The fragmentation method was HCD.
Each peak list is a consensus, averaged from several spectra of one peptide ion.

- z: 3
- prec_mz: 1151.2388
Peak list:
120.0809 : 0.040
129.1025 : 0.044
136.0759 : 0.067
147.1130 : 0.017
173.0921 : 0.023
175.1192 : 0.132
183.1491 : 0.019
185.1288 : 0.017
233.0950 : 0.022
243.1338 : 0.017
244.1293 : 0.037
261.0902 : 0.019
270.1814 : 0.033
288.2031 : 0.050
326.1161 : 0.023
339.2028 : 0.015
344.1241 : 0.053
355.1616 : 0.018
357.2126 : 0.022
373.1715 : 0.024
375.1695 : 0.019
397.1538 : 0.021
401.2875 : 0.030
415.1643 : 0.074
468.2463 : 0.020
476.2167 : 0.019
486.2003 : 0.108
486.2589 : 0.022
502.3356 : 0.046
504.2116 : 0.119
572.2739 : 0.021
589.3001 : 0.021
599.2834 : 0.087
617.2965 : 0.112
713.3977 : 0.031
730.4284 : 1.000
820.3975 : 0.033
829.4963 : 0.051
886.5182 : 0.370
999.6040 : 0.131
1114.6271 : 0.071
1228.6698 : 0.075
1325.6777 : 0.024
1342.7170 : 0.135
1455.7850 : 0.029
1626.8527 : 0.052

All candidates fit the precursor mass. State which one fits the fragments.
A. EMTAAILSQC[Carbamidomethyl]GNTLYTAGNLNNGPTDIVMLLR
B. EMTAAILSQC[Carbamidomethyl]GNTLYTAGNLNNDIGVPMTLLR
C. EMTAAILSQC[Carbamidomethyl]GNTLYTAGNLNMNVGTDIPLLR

The answer is B, EMTAAILSQC[Carbamidomethyl]GNTLYTAGNLNNDIGVPMTLLR. Looking at matched b and y ions, we get 11 for A, 15 for B and 10 for C.

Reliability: 0.99
Marked peaks:
ion	m/z
imm(Y)	136.0759
TA internal	173.0921
y1	175.1192
AI internal	185.1288
a2	233.0950
TAA internal	244.1293
b2	261.0902
IGV internal	270.1814
y2	288.2031
b3-H2O	344.1241
TAAI internal	357.2126
MTAA internal	375.1695
y3	401.2875
b4-H2O	415.1643
a5	476.2167
b5-H2O	486.2003
y4	502.3356
b5	504.2116
a6	589.3001
b6-H2O	599.2834
b6	617.2965
y6-NH3	713.3977
y6	730.4284
y7	829.4963
y8	886.5182
y9	999.6040
y10	1114.6271
y11	1228.6698
y12-NH3	1325.6777
y12	1342.7170
y15	1626.8527